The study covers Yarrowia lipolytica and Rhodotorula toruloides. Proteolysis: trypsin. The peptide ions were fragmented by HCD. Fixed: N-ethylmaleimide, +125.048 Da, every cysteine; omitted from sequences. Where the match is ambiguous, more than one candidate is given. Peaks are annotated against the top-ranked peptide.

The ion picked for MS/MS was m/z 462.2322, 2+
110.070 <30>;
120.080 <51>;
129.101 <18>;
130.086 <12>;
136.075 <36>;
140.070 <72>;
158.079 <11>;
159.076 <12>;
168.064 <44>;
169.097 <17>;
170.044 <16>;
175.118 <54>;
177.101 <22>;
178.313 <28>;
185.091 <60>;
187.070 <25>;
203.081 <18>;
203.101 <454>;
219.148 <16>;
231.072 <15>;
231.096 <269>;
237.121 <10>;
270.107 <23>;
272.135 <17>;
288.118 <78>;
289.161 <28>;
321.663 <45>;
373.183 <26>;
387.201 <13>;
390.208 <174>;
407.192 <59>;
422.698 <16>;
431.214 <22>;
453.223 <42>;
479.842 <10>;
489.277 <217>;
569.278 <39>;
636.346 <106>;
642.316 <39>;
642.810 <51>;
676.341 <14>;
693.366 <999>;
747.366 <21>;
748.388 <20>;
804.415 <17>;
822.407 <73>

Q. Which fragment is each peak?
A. [(693.366, "y(6)"), (203.101, "a(2)"), (231.096, "b(2)"), (489.277, "y(4)"), (390.208, "y(3)"), (636.346, "y(5)"), (288.118, "b(3)"), (822.407, "y(7)"), (175.118, "y(1)"), (120.080, "imm F"), (453.223, "precursor-H2O^2"), (289.161, "y(2)"), (373.183, "y(3)-NH3"), (187.070, "int(EG)"), (270.107, "b(3)-H2O"), (272.135, "y(2)-NH3"), (676.341, "y(6)-NH3"), (159.076, "int(EG-CO)")]

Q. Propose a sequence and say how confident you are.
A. TEGFVTNR [99%]

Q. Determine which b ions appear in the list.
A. b2 and b3.

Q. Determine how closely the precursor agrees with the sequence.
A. Calculated m/z 462.2327 implies an error of -1.1 ppm.

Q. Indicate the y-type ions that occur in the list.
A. y1, y2, y3, y4, y5, y6 and y7.

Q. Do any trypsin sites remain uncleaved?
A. Missed cleavages: none.